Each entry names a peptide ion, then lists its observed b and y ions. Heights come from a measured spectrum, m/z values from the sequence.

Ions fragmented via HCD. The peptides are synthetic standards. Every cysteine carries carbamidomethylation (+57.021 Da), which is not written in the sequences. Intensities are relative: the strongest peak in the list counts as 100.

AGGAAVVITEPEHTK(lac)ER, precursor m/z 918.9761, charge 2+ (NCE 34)
129.066[1%] [b2]
175.119[6%] [y1]
186.087[10%] [b3]
257.124[33%] [b4]
304.162[2%] [y2]
328.162[58%] [b5]
427.230[58%] [b6]
504.278[4%] [y3]
526.298[22%] [b7]
599.789[3%] [y9(2+)]
605.325[6%] [y4]
639.382[4%] [b8]
656.331[3%] [y10(2+)]
705.865[4%] [y11(2+)]
740.430[1%] [b9]
742.384[18%] [y5]
755.399[2%] [y12(2+)]
871.427[3%] [y6]
968.480[100%] [y7]
1097.522[27%] [y8]
1198.570[92%] [y9]
1311.654[91%] [y10]
1410.722[79%] [y11]
1509.791[19%] [y12]
1580.828[5%] [y13]

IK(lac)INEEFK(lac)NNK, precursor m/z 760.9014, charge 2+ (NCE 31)
147.113[14%] [y1]
261.156[7%] [y2]
314.207[100%] [b2]
375.199[18%] [y3]
427.292[11%] [b3]
541.334[2%] [b4]
575.315[18%] [y4]
670.377[2%] [b5]
704.359[8%] [y10(2+)]
722.383[20%] [y5]
799.420[1%] [b6]
851.426[16%] [y6]
980.468[9%] [y7]
1094.511[45%] [y8]
1146.604[1%] [b8]
1207.595[55%] [y9]
1374.690[1%] [b10]
1407.711[3%] [y10]

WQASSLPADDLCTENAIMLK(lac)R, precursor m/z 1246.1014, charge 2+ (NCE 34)
175.119[46%] [y1]
315.145[100%] [b2]
375.235[27%] [y2]
386.182[40%] [b3]
488.319[18%] [y3]
619.360[52%] [y4]
673.330[17%] [b6]
732.444[24%] [y5]
803.481[20%] [y6]
917.524[52%] [y7]
1046.566[25%] [y8]
1147.614[44%] [y9]

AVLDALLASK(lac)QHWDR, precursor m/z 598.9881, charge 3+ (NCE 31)
171.113[100%] [b2]
175.119[30%] [y1]
284.197[13%] [b3]
290.146[16%] [y2]
307.146[2%] [y4(2+)]
399.224[7%] [b4]
470.261[7%] [b5]
471.233[6%] [y6(2+)]
476.225[25%] [y3]
514.749[20%] [y7(2+)]
550.268[41%] [y8(2+)]
583.345[2%] [b6]
591.840[1%] [b11(2+)]
606.810[52%] [y9(2+)]
613.284[30%] [y4]
660.370[3%] [b12(2+)]
663.352[25%] [y10(2+)]
698.870[23%] [y11(2+)]
741.343[21%] [y5]
753.409[2%] [b13(2+)]
756.384[30%] [y12(2+)]
767.466[1%] [b8]
812.926[45%] [y13(2+)]
862.460[1%] [y14(2+)]
941.459[13%] [y6]
1028.491[52%] [y7]
1099.528[56%] [y8]
1212.612[27%] [y9]
1325.696[4%] [y10]
1396.733[1%] [y11]

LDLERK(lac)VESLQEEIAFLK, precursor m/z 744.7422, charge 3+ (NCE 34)
147.113[46%] [y1]
229.118[53%] [b2]
260.197[40%] [y2]
407.265[77%] [y3]
414.235[38%] [b6(2+)]
478.302[71%] [y4]
571.806[13%] [b9(2+)]
627.346[17%] [b5]
720.429[61%] [y6]
827.462[34%] [b6]
849.472[100%] [y7]
881.491[20%] [y14(2+)]
926.531[47%] [b7]
946.012[18%] [y15(2+)]
977.530[67%] [y8]
1002.554[17%] [y16(2+)]
1055.573[64%] [b8]
1060.068[17%] [y17(2+)]
1142.605[59%] [b9]
1177.646[27%] [y10]
1255.689[51%] [b10]
1306.689[20%] [y11]

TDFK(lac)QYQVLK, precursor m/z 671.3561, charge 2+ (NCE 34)
147.113[55%] [y1]
217.082[68%] [b2]
260.197[48%] [y2]
359.265[34%] [y3]
364.150[9%] [b3]
487.324[27%] [y4]
489.785[8%] [y7(2+)]
563.319[15%] [y8(2+)]
564.266[13%] [b4]
650.387[75%] [y5]
692.325[7%] [b5]
778.446[100%] [y6]
855.388[6%] [b6]
978.562[65%] [y7]
983.447[3%] [b7]
1082.515[5%] [b8]
1125.630[40%] [y8]
1240.657[9%] [y9]

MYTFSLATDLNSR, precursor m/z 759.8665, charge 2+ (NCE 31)
175.119[31%] [y1]
262.151[10%] [y2]
295.111[46%] [b2]
376.194[14%] [y3]
396.159[39%] [b3]
445.241[2%] [y8(2+)]
488.757[1%] [y9(2+)]
489.278[46%] [y4]
543.227[6%] [b4]
604.305[21%] [y5]
630.259[4%] [b5]
694.346[1%] [y12(2+)]
705.353[61%] [y6]
743.343[4%] [b6]
776.390[100%] [y7]
814.380[1%] [b7]
889.474[52%] [y8]
915.428[3%] [b8]
976.506[90%] [y9]
1123.574[46%] [y10]
1224.622[47%] [y11]
1344.614[1%] [b12]
1387.685[5%] [y12]

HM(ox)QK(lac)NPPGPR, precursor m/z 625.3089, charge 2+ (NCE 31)
175.119[29%] [y1]
262.153[3%] [y5(2+)]
272.172[10%] [y2]
285.102[42%] [b2]
329.193[8%] [y3]
364.163[5%] [b5(2+)]
413.160[7%] [b3]
419.233[1%] [y7(2+)]
426.246[8%] [y4]
483.262[5%] [y8(2+)]
523.299[100%] [y5]
556.779[11%] [y9(2+)]
613.276[16%] [b4]
637.342[26%] [y6]
727.319[33%] [b5]
824.372[7%] [b6]
837.458[46%] [y7]
965.516[76%] [y8]
1112.552[21%] [y9]

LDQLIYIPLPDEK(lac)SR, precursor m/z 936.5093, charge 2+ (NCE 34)
175.119[2%] [y1]
229.118[3%] [b2]
262.151[1%] [y2]
357.177[33%] [b3]
462.267[3%] [y3]
470.261[17%] [b4]
583.345[6%] [b5]
591.310[11%] [y4]
746.408[6%] [b6]
803.389[9%] [y6]
859.492[1%] [b7]
916.473[2%] [y7]
1013.526[100%] [y8]
1126.610[20%] [y9]
1289.674[40%] [y10]
1402.758[11%] [y11]
1515.842[2%] [y12]

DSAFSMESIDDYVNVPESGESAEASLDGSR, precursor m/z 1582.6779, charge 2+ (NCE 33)
175.119[8%] [y1]
262.151[3%] [y2]
274.103[4%] [b3]
319.172[51%] [y3]
421.172[4%] [b4]
434.199[6%] [y4]
508.204[4%] [b5]
547.283[6%] [y5]
634.315[7%] [y6]
639.244[3%] [b6]
705.353[12%] [y7]
768.287[3%] [b7]
834.395[5%] [y8]
855.319[3%] [b8]
905.432[5%] [y9]
992.464[7%] [y10]
1178.528[7%] [y12]
1265.560[8%] [y13]
1491.656[100%] [y15]
1590.724[8%] [y16]
1704.767[16%] [y17]
1803.836[4%] [y18]

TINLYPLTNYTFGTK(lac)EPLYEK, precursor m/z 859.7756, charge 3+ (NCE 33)
147.113[13%] [y1]
215.139[32%] [b2]
276.155[15%] [y2]
325.181[2%] [y5(2+)]
329.182[75%] [b3]
439.219[30%] [y3]
442.266[29%] [b4]
489.761[2%] [y7(2+)]
540.285[4%] [y8(2+)]
552.303[4%] [y4]
568.795[1%] [y9(2+)]
605.329[11%] [b5]
642.330[3%] [y10(2+)]
649.356[100%] [y5]
702.382[3%] [b6]
774.385[2%] [y12(2+)]
778.398[24%] [y6]
815.466[1%] [b7]
900.464[1%] [b15(2+)]
916.514[2%] [b8]
978.514[23%] [y7]
986.999[3%] [y16(2+)]
1030.557[4%] [b9]
1068.530[2%] [y17(2+)]
1079.562[15%] [y8]
1136.583[45%] [y9]
1193.620[1%] [b10]
1283.652[29%] [y10]
1384.699[19%] [y11]
1547.763[3%] [y12]
1661.806[4%] [y13]
1762.853[1%] [y14]

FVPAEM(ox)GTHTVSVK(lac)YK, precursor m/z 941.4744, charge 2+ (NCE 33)
147.113[18%] [y1]
247.144[15%] [b2]
310.176[58%] [y2]
510.292[41%] [y3]
609.361[8%] [y4]
696.393[28%] [y5]
769.880[11%] [y13(2+)]
795.461[13%] [y6]
818.406[100%] [y14(2+)]
896.509[26%] [y7]
1033.568[24%] [y8]
1134.615[9%] [y9]
1191.637[18%] [y10]
1538.752[11%] [y13]
1572.773[15%] [b14]
1635.805[13%] [y14]

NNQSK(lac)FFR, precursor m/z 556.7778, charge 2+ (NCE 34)
175.119[45%] [y1]
229.093[21%] [b2]
322.187[36%] [y2]
357.152[9%] [b3]
442.735[3%] [y6(2+)]
469.256[66%] [y3]
669.372[37%] [y4]
756.404[100%] [y5]
884.462[61%] [y6]
998.505[4%] [y7]